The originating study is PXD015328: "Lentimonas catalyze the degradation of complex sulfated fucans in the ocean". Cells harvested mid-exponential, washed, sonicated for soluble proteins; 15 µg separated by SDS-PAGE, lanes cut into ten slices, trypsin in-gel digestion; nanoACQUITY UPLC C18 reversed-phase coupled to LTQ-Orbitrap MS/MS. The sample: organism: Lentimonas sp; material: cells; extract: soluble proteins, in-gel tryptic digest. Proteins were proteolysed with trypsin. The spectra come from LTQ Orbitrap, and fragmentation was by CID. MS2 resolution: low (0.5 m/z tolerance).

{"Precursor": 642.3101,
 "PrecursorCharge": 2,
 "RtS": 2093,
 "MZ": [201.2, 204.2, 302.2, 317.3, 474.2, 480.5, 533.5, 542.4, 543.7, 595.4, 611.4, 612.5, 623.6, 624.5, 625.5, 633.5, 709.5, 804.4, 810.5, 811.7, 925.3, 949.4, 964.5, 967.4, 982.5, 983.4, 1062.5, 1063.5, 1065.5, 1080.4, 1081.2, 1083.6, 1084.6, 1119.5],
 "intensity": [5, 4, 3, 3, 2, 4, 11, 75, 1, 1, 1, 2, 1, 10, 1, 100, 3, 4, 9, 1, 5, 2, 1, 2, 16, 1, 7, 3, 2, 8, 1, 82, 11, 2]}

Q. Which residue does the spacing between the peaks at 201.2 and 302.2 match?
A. Gap: 101.0 | Match: threonine (T) | Residue mass: 101.0

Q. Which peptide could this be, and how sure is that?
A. TVTGDTNDYLGK
Match confidence: 0.99

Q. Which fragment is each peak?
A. b2 201.2; y2 204.2; b3 302.2; y3 317.3; b5 474.2; y4 480.5; y10-H2O++ 533.5; y10++ 542.4; y5 595.4; p-H2O++ 633.5; y6 709.5; b8 804.4; y7 810.5; y9-H2O 964.5; b9 967.4; y9 982.5; y9 M+1 983.4; b10-H2O 1062.5; y10-H2O 1065.5; y10 1083.6; y10 M+1 1084.6; b11-H2O 1119.5

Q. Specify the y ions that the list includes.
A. y2, y3, y4, y5, y6, y7, y9 and y10.